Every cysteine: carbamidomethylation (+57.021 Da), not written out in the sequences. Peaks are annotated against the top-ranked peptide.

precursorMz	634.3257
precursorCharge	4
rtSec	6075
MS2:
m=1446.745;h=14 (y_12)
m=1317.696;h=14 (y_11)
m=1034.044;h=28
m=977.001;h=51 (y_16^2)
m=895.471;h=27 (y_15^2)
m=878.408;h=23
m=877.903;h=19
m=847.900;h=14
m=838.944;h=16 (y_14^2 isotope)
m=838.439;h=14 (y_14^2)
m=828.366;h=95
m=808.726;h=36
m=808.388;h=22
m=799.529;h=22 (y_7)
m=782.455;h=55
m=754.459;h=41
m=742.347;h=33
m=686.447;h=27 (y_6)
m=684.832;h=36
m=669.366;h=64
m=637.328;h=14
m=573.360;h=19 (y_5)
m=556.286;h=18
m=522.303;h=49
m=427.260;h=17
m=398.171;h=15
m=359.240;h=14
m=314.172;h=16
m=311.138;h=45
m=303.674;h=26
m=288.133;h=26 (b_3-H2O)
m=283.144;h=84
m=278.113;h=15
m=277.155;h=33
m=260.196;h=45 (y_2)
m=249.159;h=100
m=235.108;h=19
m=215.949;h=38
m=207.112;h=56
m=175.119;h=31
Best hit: ASFYIYNTKEDCDKLIEAILK
ID confidence: 0.90
Calculated mass: 2533.2774 Da | Intensity explained: 21% | Species: Streptococcus mutans | Observed mass: 2533.274 Da

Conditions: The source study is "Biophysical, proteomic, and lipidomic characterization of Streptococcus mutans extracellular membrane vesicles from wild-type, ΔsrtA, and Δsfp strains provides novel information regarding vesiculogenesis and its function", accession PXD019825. In terms of species, the sample is from Streptococcus mutans serotype C. Proteins were cut into peptides with trypsin. These spectra were measured on Q Exactive HF.